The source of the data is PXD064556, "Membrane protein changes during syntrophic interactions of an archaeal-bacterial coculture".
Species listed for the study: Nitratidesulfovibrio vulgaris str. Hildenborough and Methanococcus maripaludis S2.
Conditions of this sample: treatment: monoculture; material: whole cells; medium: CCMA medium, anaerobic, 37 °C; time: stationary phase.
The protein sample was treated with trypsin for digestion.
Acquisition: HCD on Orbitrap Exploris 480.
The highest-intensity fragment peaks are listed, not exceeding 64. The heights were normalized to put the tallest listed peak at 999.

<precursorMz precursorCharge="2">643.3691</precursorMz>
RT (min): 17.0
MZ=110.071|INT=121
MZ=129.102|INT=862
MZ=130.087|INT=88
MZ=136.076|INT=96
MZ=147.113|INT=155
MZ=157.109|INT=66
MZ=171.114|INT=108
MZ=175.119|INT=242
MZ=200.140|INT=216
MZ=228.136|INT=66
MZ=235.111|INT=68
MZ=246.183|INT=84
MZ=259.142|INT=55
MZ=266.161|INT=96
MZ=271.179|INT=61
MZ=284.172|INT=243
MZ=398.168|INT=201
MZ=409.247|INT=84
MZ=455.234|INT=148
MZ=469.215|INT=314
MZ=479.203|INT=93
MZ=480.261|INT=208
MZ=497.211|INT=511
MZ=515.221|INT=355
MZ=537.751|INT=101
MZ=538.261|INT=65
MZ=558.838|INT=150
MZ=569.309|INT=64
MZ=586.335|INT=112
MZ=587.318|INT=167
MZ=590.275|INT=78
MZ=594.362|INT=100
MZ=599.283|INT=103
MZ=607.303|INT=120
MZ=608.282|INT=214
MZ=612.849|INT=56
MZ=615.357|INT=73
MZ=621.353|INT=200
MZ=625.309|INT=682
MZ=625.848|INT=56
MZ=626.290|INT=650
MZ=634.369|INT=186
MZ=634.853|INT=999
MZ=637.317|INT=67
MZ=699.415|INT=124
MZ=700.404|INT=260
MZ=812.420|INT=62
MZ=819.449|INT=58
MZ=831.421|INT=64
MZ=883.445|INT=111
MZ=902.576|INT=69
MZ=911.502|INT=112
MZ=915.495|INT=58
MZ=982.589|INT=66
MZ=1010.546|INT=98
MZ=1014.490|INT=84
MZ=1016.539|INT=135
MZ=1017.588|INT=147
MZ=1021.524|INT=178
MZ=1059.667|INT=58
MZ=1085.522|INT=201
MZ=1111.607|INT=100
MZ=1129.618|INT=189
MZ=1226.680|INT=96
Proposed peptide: RITSEIPNVTR [0.99]
Mods: none | Elemental formula: C54H96N18O18 | Calculated monoisotopic mass: 1284.7150 Da | Intensity explained: 27% | Bonds covered: 8 of 10 | Residues the ladder does not order: S4-E5, P7-N8
Fragment matches:
- 157.11: y1-H2O
- 175.12: y1
- 259.14: y2-NH3
- 569.31: b5-H2O
- 586.34: y5
- 587.32: b5
- 634.37: precursor-H2O(2+)
- 634.85: precursor-NH3(2+)
- 699.42: y6
- 700.40: b6
- 911.50: b8
- 915.50: y8
- 1010.55: b9
- 1016.54: y9
- 1111.61: b10
- 1129.62: y10